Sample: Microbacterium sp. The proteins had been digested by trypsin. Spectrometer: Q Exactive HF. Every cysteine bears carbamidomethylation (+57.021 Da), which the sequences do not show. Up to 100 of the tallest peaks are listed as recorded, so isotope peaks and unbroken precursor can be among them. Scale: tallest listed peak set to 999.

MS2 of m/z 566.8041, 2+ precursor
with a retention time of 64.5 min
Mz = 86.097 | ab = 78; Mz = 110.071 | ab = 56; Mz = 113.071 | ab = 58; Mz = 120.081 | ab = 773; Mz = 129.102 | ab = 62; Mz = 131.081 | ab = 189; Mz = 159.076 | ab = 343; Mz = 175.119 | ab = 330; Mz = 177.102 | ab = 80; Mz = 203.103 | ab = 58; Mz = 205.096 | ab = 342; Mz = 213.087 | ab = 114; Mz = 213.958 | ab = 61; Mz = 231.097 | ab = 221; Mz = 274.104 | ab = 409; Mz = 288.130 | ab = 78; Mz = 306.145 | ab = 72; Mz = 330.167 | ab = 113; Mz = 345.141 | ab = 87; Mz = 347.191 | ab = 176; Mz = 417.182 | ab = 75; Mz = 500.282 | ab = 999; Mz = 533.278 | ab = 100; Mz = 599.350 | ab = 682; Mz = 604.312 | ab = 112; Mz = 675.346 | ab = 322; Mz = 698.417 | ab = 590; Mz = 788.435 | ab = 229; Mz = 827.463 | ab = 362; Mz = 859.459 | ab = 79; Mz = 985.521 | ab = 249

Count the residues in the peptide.
10 residues long.

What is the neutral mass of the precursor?
M = (m/z − 1.00728) × 2 = 1131.594 Da.

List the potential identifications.
#1 FGTEVVPLDR (confident)

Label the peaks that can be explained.
500.282: y4; 120.081: imm. F; 599.350: y5; 698.417: y6; 827.463: y7; 205.096: b2; 175.119: y1; 985.521: y9; 231.097: int. TE; 213.087: int. TE-H2O; 330.167: int. TEV; 177.102: a2; 86.097: imm. L/I; 288.130: b3-H2O; 417.182: b4-H2O; 306.145: b3; 203.103: int. TE-CO
Apparently also in the isolation window: TGDALAAWAEK, charge 2, m/z 566.78; its peaks: 159.076: b2; 274.104: b3; 345.141: b4; 347.191: y3; 604.312: y5; 675.346: y6